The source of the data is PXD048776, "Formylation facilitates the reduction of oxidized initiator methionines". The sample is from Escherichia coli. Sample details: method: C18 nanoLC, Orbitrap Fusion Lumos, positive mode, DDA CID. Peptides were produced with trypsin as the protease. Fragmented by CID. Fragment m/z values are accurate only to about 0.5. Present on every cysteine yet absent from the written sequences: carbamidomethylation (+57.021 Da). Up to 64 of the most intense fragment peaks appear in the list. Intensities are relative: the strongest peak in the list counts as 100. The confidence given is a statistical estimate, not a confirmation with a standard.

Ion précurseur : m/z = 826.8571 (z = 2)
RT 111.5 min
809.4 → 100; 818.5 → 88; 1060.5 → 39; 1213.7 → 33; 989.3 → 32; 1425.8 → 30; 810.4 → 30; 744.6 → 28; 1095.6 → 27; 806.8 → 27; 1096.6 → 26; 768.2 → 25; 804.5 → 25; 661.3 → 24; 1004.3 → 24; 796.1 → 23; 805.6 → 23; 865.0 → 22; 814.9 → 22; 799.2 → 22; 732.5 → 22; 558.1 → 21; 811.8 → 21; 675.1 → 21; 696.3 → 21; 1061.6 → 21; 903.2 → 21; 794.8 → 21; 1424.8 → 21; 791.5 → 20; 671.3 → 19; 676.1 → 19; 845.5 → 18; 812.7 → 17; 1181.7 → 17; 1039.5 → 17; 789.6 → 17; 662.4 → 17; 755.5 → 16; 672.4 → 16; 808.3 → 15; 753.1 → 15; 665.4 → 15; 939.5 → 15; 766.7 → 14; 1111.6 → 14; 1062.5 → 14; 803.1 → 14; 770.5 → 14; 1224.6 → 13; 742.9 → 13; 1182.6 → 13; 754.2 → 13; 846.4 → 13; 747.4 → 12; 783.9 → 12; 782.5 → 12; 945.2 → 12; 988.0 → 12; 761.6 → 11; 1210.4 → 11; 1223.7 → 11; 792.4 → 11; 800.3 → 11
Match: NDLSYAGNFLNM(+15.99)MF (prob. 30%) or NDLSYAGNFLNMM(+15.99)F (prob. 25%)
Fragment annotation (top candidate):
558.1,y4
671.3,y5
989.3,y8
1060.5,y9
1223.7,y10
1095.6,b10
1061.6,y9+i